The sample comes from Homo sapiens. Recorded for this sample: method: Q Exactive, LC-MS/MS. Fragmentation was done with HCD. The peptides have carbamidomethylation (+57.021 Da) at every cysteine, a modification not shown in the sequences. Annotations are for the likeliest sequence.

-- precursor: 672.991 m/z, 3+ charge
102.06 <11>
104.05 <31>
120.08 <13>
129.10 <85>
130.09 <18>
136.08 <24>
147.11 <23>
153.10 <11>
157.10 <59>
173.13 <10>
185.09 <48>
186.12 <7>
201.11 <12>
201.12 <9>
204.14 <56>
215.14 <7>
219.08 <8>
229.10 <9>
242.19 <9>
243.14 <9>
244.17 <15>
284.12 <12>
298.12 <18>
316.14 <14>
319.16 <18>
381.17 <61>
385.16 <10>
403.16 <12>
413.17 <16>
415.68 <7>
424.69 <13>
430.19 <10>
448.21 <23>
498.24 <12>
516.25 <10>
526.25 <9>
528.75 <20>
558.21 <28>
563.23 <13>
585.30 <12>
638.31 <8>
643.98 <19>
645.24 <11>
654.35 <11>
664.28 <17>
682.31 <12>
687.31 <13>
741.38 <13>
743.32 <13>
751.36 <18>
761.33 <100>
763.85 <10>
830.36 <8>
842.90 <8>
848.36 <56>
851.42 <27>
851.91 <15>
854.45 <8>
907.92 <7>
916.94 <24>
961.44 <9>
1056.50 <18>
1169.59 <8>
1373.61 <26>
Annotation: 147.11 [y1] | 204.14 [y2] | 319.16 [y3] | 448.21 [y4] | 563.23 [y5] | 664.28 [y6] | 761.33 [y7] | 381.17 [y7^2+] | 848.36 [y8] | 424.69 [y8^2+] | 961.44 [y9] | 1373.61 [y13] | 687.31 [y13^2+] | 751.36 [y14^2+] | 851.42 [y16^2+] | 916.94 [y17^2+] | 643.98 [y18^3+] | 185.09 [b2] | 316.14 [b3] | 403.16 [b4] | 516.25 [b5] | 1056.50 [b10] | 528.75 [b10^2+] | 1169.59 [b11] | 585.30 [b11^2+] | 129.10 [y1-18] | 130.09 [y1-17] | 186.12 [y2-18] | 430.19 [y4-18] | 743.32 [y7-18] | 830.36 [y8-18] | 415.68 [y8-18^2+] | 842.90 [y16-17^2+] | 907.92 [y17-18^2+] | 298.12 [b3-18] | 385.16 [b4-18] | 498.24 [b5-18] | 157.10 [a2] | 173.13 [internal SL-28] | 201.11 [internal PM-28] | 201.12 [internal SL] | 215.14 [internal EL-28] | 219.08 [internal MS] | 229.10 [internal PM] | 242.19 [internal LK] | 243.14 [internal EL] | 284.12 [internal PGE] | 413.17 [internal PGEE] | 526.25 [internal PGEEL] | 558.21 [internal PTDEN[Deamidated]] | 102.06 [imm E] | 104.05 [imm M]
Best match: SPMSLKPGEELSPTDEN[Deamidated]GK
Conf.: near certain, 99%
Formula: C84H137N21O34S; Calculated monoisotopic mass: 2015.9358 Da; Matched intensity: 88%; Source protein: Aldo-keto reductase family 1 member C3 (AKR1C3, P42330); Taxon: Homo sapiens; Observed mass: 2015.951 Da; Residues the ladder does not order: P7-E10